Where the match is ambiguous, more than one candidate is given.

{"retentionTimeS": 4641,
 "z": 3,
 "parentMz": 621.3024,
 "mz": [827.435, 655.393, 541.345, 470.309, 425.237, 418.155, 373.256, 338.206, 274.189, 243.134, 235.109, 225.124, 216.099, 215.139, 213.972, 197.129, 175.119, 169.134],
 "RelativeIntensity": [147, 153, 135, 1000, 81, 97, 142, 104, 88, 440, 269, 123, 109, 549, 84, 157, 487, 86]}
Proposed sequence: ELLSSQDFDGDNAPVVR, 99%
Mods: none
Elemental formula: C79H124N22O30
Calculated mass: 1860.8854 Da
Intensity explained: 92%
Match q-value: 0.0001
Source protein: Elongation factor Tu (tuf, A0A147F023)
Position in protein: 159-175
Measured neutral mass: 1860.885 Da
Residues the ladder does not order: E1-L2, L3-D9, G10-D11
Identified fragments:
m/z 175.12: y1 +R
m/z 274.19: y2 +V
m/z 373.26: y3 +V
m/z 470.31: y4 +P
m/z 541.35: y5 +A
m/z 655.39: y6 +N
m/z 827.44: y8 +GD
m/z 243.13: b2 +EL
m/z 225.12: b2-H2O
m/z 338.21: b3-H2O
m/z 425.24: b4-H2O
m/z 215.14: a2
m/z 169.13: internal-PV-CO
m/z 197.13: internal-PV
m/z 216.10: internal-SQ
m/z 418.16: internal-SSQD

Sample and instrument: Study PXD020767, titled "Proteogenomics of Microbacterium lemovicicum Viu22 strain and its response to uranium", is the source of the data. Source species: Microbacterium sp. LEw-1055. Sample conditions: strain: Viu22. The digesting enzyme was trypsin. Mass spectrometer used: Q Exactive HF.